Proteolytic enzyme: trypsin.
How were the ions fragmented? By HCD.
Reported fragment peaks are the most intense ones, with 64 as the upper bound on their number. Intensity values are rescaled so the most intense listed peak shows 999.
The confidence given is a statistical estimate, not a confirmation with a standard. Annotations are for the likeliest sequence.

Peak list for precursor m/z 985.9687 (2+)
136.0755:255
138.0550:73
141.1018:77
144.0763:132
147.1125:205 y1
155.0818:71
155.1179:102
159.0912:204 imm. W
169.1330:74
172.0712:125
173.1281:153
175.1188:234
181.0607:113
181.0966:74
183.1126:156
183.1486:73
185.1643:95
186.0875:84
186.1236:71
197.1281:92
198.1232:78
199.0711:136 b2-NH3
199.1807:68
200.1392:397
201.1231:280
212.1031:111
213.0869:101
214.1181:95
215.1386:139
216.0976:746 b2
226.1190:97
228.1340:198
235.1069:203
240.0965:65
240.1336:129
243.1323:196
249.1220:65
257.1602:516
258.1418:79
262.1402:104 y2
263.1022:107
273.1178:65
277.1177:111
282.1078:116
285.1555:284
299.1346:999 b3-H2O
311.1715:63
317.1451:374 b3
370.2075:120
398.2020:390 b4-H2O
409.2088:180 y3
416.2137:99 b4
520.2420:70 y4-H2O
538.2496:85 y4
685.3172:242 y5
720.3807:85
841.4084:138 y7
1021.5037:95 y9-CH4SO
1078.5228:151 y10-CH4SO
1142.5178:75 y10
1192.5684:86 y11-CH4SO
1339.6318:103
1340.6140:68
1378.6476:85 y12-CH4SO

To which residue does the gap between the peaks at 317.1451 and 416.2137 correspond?
A gap of 99.0686 fits valine (V), residue mass 99.0684.

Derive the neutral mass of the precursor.
It is 1969.923 Da, since (m/z − 1.00728) × 2 gives that value.

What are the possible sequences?
SQTVIWNGPM[Oxidation]GVFEFDK 0.99

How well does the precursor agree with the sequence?
Calculated m/z 985.9695 implies an error of -0.8 ppm.

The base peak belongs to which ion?
m/z 299.1346 is assigned as b3-H2O, that is, the first 3 residues (SQT), charge 1+ after loss of water.